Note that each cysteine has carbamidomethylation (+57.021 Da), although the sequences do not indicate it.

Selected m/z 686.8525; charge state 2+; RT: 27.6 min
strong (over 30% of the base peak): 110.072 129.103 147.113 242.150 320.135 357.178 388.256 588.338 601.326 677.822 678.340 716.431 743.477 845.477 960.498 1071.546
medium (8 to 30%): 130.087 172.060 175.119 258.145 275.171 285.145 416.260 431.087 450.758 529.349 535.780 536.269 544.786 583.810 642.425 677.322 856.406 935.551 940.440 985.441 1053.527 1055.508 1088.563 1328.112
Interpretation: [+42.0106]-ELQDEKAELQK
Probability: 0.99
Elemental formula: C58H97N15O23 | Precursor mass error: +1.7 ppm | Explained intensity: 70% | Protein match: RUN and FYVE domain-containing protein 1 (RUFY1, Q96T51) | Residues: 591-601 | Taxon: Homo sapiens | Precursor neutral mass: 1371.690 Da | Order not fixed by the main ion series: none
Peak identities: 129.103 is y(1)-H2O; 130.087 is y(1)-NH3; 147.113 is y(1); 172.060 is b(1); 242.150 is LQ internal; 258.145 is y(2)-NH3; 275.171 is y(2); 285.145 is b(2); 357.178 is LQD internal; 388.256 is y(3); 535.780 is y(9)-H2O(2+); 536.269 is y(9)-NH3(2+); 544.786 is y(9)(2+); 588.338 is y(5); 601.326 is y(10)(2+); 678.340 is p-NH3(2+); 716.431 is y(6); 845.477 is y(7); 856.406 is b(7); 960.498 is y(8); 985.441 is b(8); 1071.546 is y(9)-NH3; 1088.563 is y(9)

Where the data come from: The sample originates from Homo sapiens. The peptides result from digestion with trypsin. Method used for fragmentation: HCD.